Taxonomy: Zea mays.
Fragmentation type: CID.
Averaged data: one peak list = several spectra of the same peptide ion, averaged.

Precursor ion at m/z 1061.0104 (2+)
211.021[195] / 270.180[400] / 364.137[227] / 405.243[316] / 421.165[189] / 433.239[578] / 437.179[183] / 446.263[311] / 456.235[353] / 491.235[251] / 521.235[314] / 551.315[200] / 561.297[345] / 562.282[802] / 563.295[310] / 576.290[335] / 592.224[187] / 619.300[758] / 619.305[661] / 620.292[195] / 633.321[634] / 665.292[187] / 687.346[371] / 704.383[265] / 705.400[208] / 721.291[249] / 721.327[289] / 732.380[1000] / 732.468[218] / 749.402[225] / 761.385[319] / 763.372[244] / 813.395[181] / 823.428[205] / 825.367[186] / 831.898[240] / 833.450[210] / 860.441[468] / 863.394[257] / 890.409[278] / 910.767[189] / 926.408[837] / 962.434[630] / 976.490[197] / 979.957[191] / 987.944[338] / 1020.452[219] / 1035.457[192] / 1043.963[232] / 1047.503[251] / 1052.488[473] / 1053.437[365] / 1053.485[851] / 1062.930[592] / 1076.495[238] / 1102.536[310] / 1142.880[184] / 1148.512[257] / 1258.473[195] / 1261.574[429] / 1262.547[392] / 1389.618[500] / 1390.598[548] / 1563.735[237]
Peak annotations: {"270.180": "b3", "405.243": "a4", "421.165": "internal AYEG", "433.239": "b4", "446.263": "y4", "562.282": "b5", "563.295": "b5+i", "619.305": "b6", "704.383": "a7", "732.380": "b7", "761.385": "y6", "860.441": "b8", "890.409": "y7", "926.408": "y15^2", "1052.488": "prec-NH3^2", "1102.536": "b10", "1261.574": "y10", "1389.618": "y11"}
Proposed sequence: VVAYEGIQNQEEWEEAVK (99%)
Theoretical neutral mass: 2120.0062 Da
Matched intensity: 38%
Residues the ladder does not order: V1-A3, N9-Q10, W13-E14, E15-K18